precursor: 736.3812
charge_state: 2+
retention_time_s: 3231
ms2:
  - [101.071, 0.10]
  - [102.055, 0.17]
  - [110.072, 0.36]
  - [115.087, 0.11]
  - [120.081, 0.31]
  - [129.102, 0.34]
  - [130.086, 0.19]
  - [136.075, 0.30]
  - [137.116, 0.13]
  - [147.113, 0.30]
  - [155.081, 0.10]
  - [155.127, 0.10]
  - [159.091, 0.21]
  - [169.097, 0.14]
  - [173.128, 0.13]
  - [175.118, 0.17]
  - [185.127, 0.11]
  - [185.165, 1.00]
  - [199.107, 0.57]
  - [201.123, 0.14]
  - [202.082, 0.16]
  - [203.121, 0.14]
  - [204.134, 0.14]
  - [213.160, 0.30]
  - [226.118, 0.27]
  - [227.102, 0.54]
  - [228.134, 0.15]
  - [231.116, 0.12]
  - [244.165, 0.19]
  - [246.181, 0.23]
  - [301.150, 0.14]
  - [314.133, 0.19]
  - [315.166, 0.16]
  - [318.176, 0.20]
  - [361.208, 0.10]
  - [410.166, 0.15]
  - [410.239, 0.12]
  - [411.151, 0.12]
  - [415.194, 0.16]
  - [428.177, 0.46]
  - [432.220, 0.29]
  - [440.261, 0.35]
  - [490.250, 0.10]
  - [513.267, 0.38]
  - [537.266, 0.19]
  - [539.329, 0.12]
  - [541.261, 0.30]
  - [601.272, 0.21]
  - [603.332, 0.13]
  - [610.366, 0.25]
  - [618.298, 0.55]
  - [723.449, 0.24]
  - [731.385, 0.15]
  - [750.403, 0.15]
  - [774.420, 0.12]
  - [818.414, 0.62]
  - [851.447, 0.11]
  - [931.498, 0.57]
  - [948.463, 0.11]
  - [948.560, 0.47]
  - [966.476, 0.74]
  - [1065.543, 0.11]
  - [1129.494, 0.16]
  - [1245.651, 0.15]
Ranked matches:
  PESNIISIWNNGK, secure
Mods: none; Elemental formula: C65H102N18O21; Calculated mass: 1470.7467 Da; Precursor error: +0.8 ppm; Cleavages seen: 11 of 12; Protein match: DNA topoisomerase 2-beta (TOP2B, Q02880); Residues: 132-144; Protein's organism: Homo sapiens; Stretches of unproven order: P1-E2
Labelled peaks: 102.055 = E immonium; 129.102 = y1-H2O+; 130.086 = y1-NH3+; 147.113 = y1+; 159.091 = W immonium; 199.107 = a2+; 204.134 = y2+; 227.102 = b2+; 301.150 = y3-NH3+; 314.133 = b3+; 315.166 = internal SNI; 318.176 = y3+; 410.166 = b4-H2O+; 411.151 = b4-NH3+; 415.194 = y4-NH3+; 428.177 = b4+; 432.220 = y4+; 513.267 = a5+; 541.261 = b5+; 601.272 = y5-NH3+; 618.298 = y5+; 731.385 = y6+; 818.414 = y7+; 931.498 = y8+; 1245.651 = y11+
Probable co-eluting peptide: MVAADNQDTSNLPQLAVPAPR (3+), giving 175.118 = y1+; 231.116 = b2+; 440.261 = y4+; 539.329 = y5+; 610.366 = y6+; 723.449 = y7+; 948.560 = y9+

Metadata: Organism: Homo sapiens. The sample: strain: HEK293; material: cells; extract: total proteome; method: SILAC labelling; fraction: 07. Method used for fragmentation: HCD.